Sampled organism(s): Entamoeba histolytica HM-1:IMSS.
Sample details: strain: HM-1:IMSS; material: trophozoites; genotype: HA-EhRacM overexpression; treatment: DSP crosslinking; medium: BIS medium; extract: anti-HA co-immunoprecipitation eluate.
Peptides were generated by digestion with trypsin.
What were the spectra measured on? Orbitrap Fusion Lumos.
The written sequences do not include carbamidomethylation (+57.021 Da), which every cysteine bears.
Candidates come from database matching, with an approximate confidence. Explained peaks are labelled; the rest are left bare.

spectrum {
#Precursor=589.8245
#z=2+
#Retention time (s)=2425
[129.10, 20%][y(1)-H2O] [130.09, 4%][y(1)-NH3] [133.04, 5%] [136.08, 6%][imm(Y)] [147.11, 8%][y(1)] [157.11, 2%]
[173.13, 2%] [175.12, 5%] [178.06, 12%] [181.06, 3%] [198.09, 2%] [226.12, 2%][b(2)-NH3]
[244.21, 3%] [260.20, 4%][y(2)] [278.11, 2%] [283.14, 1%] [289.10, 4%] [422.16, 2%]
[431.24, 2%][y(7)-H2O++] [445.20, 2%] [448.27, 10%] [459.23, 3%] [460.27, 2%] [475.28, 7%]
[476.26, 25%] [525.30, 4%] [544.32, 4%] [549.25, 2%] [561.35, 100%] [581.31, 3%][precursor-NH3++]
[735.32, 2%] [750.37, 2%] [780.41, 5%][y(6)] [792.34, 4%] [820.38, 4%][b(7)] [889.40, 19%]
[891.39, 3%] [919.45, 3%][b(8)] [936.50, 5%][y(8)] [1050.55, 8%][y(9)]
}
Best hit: KNGVYEEVLK - confident
PTMs: none | Elemental formula: C53H87N13O17 | Monoisotopic mass: 1177.6343 Da | Share of listed intensity explained: 24% | Bond coverage: 6 of 9
Looks chimeric with: CQPGWVCDR/2 at m/z 589.25, with 175.12 = y(1) | 289.10 = b(2) | 549.25 = y(4) | 735.32 = y(5) | 792.34 = y(6) | 889.40 = y(7)